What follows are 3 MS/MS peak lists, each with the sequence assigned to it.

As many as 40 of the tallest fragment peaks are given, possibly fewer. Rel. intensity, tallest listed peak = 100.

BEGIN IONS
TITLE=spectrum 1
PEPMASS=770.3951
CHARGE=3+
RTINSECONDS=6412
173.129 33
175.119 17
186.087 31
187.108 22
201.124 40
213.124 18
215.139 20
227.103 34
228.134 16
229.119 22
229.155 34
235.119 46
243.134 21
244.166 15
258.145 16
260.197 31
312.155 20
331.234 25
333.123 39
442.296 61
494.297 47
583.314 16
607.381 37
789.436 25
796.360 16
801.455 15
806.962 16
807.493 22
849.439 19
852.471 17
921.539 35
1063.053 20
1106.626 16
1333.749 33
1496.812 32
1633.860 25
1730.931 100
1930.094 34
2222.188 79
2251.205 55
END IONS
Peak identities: {"y2 +LK": 260.197, "y3 +A": 331.234, "y4 +Y": 494.297, "y5 +L": 607.381, "y7 +SI": 807.493, "y8 +N": 921.539, "y10 +NA": 1106.626, "y12 +NL": 1333.749, "y13 +Y": 1496.812, "y14 +H": 1633.860, "y15 +P": 1730.931, "b2 +NA": 186.087, "b3 +M(+15.99)": 333.123}
Possible identities:
1. NAM(+15.99)FVPHYNLNANSILYALK [almost certain, 99%]
Modifications: oxidation on M3; Cleavages seen: 13 of 19; Order not fixed by the main ion series: N1-A2, F4-V5, N9-L10, N11-A12, S14-I15, L19-K20

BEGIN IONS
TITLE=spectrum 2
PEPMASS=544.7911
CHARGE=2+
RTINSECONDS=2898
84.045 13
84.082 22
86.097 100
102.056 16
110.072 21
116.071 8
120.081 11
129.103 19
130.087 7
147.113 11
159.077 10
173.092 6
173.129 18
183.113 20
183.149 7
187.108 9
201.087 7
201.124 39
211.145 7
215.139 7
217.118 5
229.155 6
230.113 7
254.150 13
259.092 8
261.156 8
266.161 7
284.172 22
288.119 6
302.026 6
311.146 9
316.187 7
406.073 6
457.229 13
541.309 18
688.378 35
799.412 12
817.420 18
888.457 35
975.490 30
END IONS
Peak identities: {"y1 +K": 147.113, "y2 +H": 284.172, "y5 +GSL": 541.309, "y6 +F": 688.378, "y7 +E": 817.420, "y8 +A": 888.457, "y9 +S": 975.490, "b2 +LS": 201.124, "y1-H2O": 129.103, "y1-NH3": 130.087, "y2-H2O": 266.161, "y7-H2O": 799.412, "b2-H2O": 183.113, "b3-H2O": 254.150, "a2": 173.129, "int SA": 159.077, "int AE-CO": 173.092, "int AE": 201.087, "int SAE": 288.119, "imm. E-H2O": 84.045, "imm. K-NH3": 84.082, "imm. L/I": 86.097, "imm. E": 102.056, "imm. H": 110.072, "imm. F": 120.081}
Possible identities:
1. LSAEFGSLHK [almost certain, 99%]
Modifications: none; Cleavages seen: 7 of 9; Order not fixed by the main ion series: G6-L8

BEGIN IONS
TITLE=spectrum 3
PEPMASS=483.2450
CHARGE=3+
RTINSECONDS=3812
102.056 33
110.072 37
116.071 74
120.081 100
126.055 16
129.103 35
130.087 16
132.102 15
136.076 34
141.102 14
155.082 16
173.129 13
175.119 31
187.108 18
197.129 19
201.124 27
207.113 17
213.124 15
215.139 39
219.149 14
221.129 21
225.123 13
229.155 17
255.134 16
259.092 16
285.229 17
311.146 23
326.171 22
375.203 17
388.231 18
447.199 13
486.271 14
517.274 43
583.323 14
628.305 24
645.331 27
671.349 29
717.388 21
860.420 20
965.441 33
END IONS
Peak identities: {"y1 +R": 175.119, "y3 +VN": 388.231, "y4 +E": 517.274, "y8": 860.420, "b6": 645.331, "y5-NH3": 628.305, "b2-H2O": 225.123, "b3-H2O": 326.171, "a1": 102.056, "a2": 215.139, "imm. F": 120.081}
Possible identities:
1. ELTFPGSAQEVNR [highly likely, 90%]
Modifications: none; Cleavages seen: 5 of 12; Order not fixed by the main ion series: E1-P5, S7-Q9, V11-N12

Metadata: enzyme=trypsin. Instrument: Q Exactive.